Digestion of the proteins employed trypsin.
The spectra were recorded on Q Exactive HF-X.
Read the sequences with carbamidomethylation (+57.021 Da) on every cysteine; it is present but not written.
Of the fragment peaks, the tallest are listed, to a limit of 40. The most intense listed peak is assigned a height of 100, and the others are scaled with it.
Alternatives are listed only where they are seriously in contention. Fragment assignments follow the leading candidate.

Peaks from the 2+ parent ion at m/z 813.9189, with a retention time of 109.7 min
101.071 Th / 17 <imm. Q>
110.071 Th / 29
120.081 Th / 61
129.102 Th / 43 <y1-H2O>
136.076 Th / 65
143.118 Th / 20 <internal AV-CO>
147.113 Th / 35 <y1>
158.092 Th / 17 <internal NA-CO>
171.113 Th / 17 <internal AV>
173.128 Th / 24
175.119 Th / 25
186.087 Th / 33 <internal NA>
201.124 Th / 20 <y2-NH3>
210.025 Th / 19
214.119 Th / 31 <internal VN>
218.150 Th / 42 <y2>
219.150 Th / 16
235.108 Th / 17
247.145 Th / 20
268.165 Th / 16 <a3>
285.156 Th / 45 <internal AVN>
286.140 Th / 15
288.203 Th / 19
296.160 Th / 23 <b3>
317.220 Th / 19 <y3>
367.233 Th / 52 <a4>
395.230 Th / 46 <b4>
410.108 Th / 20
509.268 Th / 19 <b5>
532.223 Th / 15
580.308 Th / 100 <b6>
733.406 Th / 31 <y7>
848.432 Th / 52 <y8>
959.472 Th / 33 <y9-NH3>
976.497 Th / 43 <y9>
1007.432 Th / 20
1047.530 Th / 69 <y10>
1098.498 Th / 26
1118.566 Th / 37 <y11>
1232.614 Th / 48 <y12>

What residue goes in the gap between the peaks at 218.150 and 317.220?
The spacing comes out at 99.070. That corresponds to valine (V), residue mass 99.068.

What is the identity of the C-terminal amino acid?
Lysine (K)

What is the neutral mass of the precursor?
Using (m/z − 1.00728) × 2, the mass is 1625.823 Da.

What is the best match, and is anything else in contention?
[-17.0265]-QLAVNAAQDSTDLVAK (99%)

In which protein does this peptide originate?
T-complex protein 1 subunit alpha (DPMN_102628, A0A9D4LJC9, Dreissena polymorpha), residues 454 to 469.

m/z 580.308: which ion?
The identity of the m/z 580.308 peak is b6: the first 6 residues (QLAVNA), charge 1+.